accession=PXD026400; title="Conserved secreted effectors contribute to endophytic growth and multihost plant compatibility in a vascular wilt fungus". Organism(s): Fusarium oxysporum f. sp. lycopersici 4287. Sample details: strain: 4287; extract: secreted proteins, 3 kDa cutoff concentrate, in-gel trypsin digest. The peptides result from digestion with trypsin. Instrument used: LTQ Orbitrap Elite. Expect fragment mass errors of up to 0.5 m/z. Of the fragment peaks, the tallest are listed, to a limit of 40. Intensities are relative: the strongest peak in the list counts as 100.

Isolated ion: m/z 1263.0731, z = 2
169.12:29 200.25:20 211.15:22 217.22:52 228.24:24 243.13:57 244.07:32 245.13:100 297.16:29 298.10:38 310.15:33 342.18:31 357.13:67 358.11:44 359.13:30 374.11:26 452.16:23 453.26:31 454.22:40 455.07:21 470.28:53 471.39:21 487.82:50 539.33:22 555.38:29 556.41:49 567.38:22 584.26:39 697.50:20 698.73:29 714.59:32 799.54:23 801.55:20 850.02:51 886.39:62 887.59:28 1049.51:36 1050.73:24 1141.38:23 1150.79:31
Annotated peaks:
* 245.13 = b(2)
* 886.39 = y(8)
* 217.22 = a(2)
* 454.22 = y(4)
* 584.26 = b(5)-NH3
* 1049.51 = y(9)
* 310.15 = y(2)
* 714.59 = b(6)
* 1150.79 = y(10)
* 555.38 = y(5)
* 799.54 = y(7)
* 1141.38 = y(20) 2+
* 697.50 = b(6)-NH3
Interpretation: IMIENLNPAESYTYSDETGSYK
Match confidence: 0.90
Mods: none | Theoretical neutral mass: 2524.1316 Da | Error: +0.0 ppm | Share of listed intensity explained: 37% | Measured neutral mass: 2524.132 Da | Stretches of unproven order: I1-M2, I3-L6, N7-Y12, D16-E17, G19-S20, Y21-K22